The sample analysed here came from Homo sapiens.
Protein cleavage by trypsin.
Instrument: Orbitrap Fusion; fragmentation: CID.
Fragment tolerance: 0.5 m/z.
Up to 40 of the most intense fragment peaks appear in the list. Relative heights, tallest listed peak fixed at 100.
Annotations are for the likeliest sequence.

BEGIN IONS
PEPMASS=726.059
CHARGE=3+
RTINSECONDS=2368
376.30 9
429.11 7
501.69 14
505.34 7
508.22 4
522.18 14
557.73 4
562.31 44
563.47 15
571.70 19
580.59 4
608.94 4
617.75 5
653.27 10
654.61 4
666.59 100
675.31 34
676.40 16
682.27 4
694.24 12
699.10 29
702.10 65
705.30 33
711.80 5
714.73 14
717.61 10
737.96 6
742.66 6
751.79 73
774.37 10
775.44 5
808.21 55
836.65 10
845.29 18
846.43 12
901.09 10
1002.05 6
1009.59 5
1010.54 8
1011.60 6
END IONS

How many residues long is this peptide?
It contains 18 residues.

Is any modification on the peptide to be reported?
Yes. Present: a TMT 6/10/11-plex tag on the N-terminus and a TMT 6/10/11-plex tag on K18.

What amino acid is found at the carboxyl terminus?
That is lysine (K).

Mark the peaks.
376.30: y1 +K(+229.16) | 505.34: y2 +E | 562.31: y3 +G | 675.31: y4 +L | 774.37: y5 +V | 845.29: y6 +A | 653.27: y11++ | 501.69: b8++ | 608.94: b11++ +GTG | 666.59: b12++ +D | 702.10: b13++ +A | 751.79: b14++ +V | 808.21: b15++ +L | 836.65: b16++ +G | 901.09: b17++ +E | 429.11: a2 | 571.70: b10-NH3++ or b10-H2O++ | 563.47: y3 isotope | 676.40: y4 isotope | 775.44: y5 isotope | 846.43: y6 isotope

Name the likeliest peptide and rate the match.
(+229.16)-ARETGGAEGTGDAVLGEK(+229.16)
Probability: 99%

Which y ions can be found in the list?
y1, y2, y3, y4, y5, y6 and y11.

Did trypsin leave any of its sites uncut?
Missed after R2; count 1.

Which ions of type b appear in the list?
b8, b11, b12, b13, b14, b15, b16 and b17.